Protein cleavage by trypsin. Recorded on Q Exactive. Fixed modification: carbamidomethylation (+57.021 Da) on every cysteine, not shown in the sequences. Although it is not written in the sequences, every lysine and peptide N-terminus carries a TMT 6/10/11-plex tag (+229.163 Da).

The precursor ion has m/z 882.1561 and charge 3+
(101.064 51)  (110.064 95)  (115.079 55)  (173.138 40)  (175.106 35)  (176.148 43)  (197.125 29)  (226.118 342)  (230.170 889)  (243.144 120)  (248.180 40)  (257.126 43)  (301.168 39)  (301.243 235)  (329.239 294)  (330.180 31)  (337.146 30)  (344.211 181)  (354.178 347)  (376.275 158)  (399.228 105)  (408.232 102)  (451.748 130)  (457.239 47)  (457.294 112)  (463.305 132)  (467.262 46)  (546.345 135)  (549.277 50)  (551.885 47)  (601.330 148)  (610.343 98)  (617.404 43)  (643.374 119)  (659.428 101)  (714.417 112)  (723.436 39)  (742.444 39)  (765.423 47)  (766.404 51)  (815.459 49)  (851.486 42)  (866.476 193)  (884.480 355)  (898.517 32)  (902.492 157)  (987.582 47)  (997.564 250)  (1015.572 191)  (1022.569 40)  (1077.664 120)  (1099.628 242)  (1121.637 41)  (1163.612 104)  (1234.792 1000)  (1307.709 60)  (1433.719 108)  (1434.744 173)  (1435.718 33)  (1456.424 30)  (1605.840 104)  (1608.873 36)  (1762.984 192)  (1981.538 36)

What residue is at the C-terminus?
Lysine (K)

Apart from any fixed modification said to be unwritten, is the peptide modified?
Yes, the following: oxidation on M17.

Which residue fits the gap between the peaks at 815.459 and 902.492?
Measured gap 87.033 versus residue mass 87.032: a match to serine (S).

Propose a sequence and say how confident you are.
- FSHLTSLPQQLPSQQLM[+15.9949]SK, probability 0.99

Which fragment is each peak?
376.275: y1 | 463.305: y2 | 610.343: y3 | 723.436: y4 | 851.486: y5 | 1022.569: y16++ | 601.330: b3 | 301.168: b3++ | 714.417: b4 | 815.459: b5 | 408.232: b5++ | 902.492: b6 | 451.748: b6++ | 1015.572: b7 | 546.345: y3-CH4SO | 659.428: y4-CH4SO | 1099.628: y8-CH4SO | 399.228: b5-H2O++ | 884.480: b6-H2O | 997.564: b7-H2O | 987.582: a7 | 354.178: int. PQQ | 457.239: int. SQQL | 467.262: int. LPQQ | 230.170: intact tag

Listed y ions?
y1, y2, y3, y4, y5 and y16.

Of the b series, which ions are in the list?
b3, b4, b5, b6 and b7.

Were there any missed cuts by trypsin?
Zero.

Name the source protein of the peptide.
La-related protein 1 (LARP1, Q6PKG0), residues 579 to 597.